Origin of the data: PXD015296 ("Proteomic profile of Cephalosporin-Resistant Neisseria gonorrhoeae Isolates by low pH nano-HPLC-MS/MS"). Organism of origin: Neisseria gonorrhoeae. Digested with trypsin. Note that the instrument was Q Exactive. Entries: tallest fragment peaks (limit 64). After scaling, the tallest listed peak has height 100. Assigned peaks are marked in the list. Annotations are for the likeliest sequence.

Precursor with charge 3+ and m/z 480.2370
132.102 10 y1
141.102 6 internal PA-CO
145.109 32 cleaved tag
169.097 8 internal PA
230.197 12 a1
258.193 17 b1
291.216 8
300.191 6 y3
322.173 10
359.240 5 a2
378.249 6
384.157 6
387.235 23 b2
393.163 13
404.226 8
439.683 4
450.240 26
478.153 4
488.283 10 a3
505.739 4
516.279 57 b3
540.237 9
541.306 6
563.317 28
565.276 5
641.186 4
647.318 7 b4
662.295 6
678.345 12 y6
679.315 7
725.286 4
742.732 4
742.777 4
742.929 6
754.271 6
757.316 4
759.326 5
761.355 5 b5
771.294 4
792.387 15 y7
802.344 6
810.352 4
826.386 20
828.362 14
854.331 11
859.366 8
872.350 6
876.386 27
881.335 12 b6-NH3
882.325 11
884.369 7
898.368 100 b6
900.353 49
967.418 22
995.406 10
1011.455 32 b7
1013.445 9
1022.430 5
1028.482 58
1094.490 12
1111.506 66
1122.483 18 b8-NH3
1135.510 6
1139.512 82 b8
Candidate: [+144.1021]-IEEMNDLQPAL with a sodium ion in place of a proton (+21.982 Da); the site is not settled (90%)
Neutral mass: 1437.689 Da